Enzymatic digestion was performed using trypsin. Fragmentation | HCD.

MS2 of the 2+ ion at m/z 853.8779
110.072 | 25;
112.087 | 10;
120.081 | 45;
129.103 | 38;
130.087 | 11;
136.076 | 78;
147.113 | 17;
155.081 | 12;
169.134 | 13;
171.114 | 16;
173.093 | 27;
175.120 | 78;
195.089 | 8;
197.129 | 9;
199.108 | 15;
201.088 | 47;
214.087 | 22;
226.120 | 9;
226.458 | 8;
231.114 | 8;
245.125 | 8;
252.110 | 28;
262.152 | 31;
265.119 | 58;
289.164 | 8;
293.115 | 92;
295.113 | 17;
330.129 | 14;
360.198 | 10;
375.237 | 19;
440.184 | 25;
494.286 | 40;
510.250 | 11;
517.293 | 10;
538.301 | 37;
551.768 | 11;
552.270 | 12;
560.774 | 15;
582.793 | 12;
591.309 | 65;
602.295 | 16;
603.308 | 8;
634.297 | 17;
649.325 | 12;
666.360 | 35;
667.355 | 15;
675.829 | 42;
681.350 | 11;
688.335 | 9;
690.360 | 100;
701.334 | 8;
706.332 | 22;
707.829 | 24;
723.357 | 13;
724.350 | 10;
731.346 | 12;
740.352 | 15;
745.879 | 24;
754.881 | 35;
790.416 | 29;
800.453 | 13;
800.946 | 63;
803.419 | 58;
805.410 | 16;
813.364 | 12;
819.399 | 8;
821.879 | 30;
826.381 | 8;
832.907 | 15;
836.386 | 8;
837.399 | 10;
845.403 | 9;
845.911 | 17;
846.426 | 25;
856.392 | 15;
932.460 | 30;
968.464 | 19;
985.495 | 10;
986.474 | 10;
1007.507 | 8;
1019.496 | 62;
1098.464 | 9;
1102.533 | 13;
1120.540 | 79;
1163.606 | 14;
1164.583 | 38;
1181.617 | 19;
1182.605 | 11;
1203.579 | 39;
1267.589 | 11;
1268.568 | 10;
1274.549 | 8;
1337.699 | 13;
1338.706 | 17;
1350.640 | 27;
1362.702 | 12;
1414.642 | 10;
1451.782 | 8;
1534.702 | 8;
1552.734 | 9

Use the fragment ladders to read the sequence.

The precursor at m/z 853.8779 with charge 2+ has a neutral mass of 1705.741 Da.

Starting from water plus a proton (19.018), the y series reads from the C-terminus:
y1 175.120: +156.102 = R
y2 262.152: +87.032 = S
y3 375.237: +113.085 = L/I
y4 538.301: +163.064 = Y
y5 666.360: +128.059 = Q
y6 803.419: +137.059 = H
y7 932.460: +129.041 = E
y8 1019.496: +87.036 = S
y9 1120.540: +101.044 = T
y10 1267.589: +147.049 = M(+15.99)
y11 1414.642: +147.053 = F
MH+ minus the last y ion: 292.11 = maybe E + Y; order not shown

With a proton (1.007) as the starting point, the b ladder from the N-terminus reads:
b2 293.115: +292.108 = maybe E + Y; order not shown
b3 440.184: +147.069 = F

The steps fix [292.108 Da]FM[Oxidation]TSEHQYLSR, where a mass stands for residues that they leave open. L = Leu or Ile.

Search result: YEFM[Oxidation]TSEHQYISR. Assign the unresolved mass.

292.108 = YE (calculated 292.106)
Calculated mass 1705.741 Da; observed 1705.741 Da.

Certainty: 0.99
Annotation: 293.115 b2, 1120.540 y9, 136.076 imm Y, 175.120 y1, 1019.496 y8, 265.119 a2, 803.419 y6, 120.081 imm F, 675.829 y11-64^2, 1203.579 y10-64, 538.301 y4, 666.360 y5, 262.152 y2, 821.879 precursor-64^2, 932.460 y7, 110.072 imm H, 440.184 b3, 707.829 y11^2, 375.237 y3, 634.297 y10^2, 602.295 y10-64^2, 560.774 y9^2, 1102.533 y9-18, 552.270 y9-18^2 isotope, 551.768 y9-18^2, 510.250 y8^2, 1267.589 y10, 112.087 imm R-17, 1414.642 y11, 245.125 y2-17